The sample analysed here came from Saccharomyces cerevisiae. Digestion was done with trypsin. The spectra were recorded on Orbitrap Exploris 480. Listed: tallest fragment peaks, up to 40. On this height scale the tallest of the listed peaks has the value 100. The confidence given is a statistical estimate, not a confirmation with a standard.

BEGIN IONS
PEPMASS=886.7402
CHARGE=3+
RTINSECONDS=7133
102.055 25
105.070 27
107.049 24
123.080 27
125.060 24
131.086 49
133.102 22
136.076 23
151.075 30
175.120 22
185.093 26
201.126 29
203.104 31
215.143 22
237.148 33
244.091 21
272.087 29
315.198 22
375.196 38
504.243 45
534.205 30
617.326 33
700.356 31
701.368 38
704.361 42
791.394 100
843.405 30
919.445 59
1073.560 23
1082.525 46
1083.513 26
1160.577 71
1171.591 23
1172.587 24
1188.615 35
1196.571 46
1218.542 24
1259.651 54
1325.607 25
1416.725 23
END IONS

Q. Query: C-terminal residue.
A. Arginine, R.

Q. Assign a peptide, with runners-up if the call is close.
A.
* TTEDSPLVTLEM[+15.9949]ENYQSSIEAER | 0.99

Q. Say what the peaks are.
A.
- imm(E), 102.055
- imm(Y), 136.076
- y1, 175.120
- b2-H2O, 185.093
- int. VT, 201.126
- b2, 203.104
- y3, 375.196
- y4, 504.243
- b5, 534.205
- y5, 617.326
- y6, 704.361
- y7, 791.394
- b8, 843.405
- y8, 919.445
- y9, 1082.525
- y10, 1196.571
- y11, 1325.607